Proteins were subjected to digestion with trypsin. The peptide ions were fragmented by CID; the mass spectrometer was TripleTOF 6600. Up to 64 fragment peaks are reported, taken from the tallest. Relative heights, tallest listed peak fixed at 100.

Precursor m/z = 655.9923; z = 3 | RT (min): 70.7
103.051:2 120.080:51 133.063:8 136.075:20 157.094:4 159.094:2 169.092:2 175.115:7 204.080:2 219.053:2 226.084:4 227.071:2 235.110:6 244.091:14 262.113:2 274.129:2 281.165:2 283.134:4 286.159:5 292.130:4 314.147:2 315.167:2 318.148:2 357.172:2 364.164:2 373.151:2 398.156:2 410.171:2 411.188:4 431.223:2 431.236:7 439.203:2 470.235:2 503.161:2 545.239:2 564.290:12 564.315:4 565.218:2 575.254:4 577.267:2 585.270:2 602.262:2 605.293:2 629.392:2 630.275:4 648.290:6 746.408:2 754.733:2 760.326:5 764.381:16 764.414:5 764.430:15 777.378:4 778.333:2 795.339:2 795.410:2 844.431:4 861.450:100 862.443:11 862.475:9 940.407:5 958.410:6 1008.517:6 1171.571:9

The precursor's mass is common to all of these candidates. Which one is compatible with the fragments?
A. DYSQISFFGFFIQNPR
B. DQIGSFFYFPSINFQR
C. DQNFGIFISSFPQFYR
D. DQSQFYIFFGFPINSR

B

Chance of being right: 90%
Close rivals: DQIGSFFYFPSLNFQR [5%]
Peak annotations, taking the likeliest candidate: 120.080: immonium F | 136.075: immonium Y | 175.115: y1 | 226.084: b2-H2O | 244.091: b2 | 274.129: y4-NH3(2+) | 357.172: b3 | 431.236: y7(2+) | 564.290: y4 | 630.275: b6-H2O | 648.290: b6 | 764.414: y6 | 778.333: b7-NH3 | 844.431: y7-NH3 | 861.450: y7 | 940.407: b8-H2O | 958.410: b8 | 1008.517: y8 | 1171.571: y9